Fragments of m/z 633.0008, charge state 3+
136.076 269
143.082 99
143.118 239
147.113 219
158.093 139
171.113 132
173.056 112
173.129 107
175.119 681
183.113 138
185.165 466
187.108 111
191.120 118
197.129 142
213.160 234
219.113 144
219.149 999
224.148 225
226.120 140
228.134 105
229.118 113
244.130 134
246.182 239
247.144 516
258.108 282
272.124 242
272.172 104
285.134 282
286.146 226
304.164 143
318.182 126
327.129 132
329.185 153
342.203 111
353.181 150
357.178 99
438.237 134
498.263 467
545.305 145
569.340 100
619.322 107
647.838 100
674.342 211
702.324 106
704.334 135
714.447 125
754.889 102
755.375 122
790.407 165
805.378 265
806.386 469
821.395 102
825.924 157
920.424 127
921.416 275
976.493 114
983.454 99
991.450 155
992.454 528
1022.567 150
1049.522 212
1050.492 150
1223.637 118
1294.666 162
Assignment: VFAADVADEHQLQQVVK
Certainty: firm
Mods: none
Matched intensity: 33%
Bond coverage: 9 of 16
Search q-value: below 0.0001
Measured neutral mass: 1895.981 Da
Residues whose order the peaks leave open: V1-F2, D5-V6, D8-Q11, L12-Q14
What each peak is: 147.113 = y1 | 173.129 = y3^2+ | 219.149 = a2 | 246.182 = y2 | 247.144 = b2 | 258.108 = int(AAD) | 318.182 = b3 | 357.178 = int(AADV) | 498.263 = int(QLQQ) | 647.838 = y11^2+ | 674.342 = b7 | 704.334 = b13-NH3^2+ | 714.447 = y6 | 754.889 = y13^2+ | 790.407 = y14^2+ | 825.924 = y15^2+ | 1223.637 = y10 | 1294.666 = y11

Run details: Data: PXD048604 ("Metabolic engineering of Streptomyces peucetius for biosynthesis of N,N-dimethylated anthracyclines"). Source species: Streptomyces peucetius subsp. caesius. Enzyme used for proteolysis: trypsin. Precursors were fragmented using HCD; instrument: Q Exactive HF.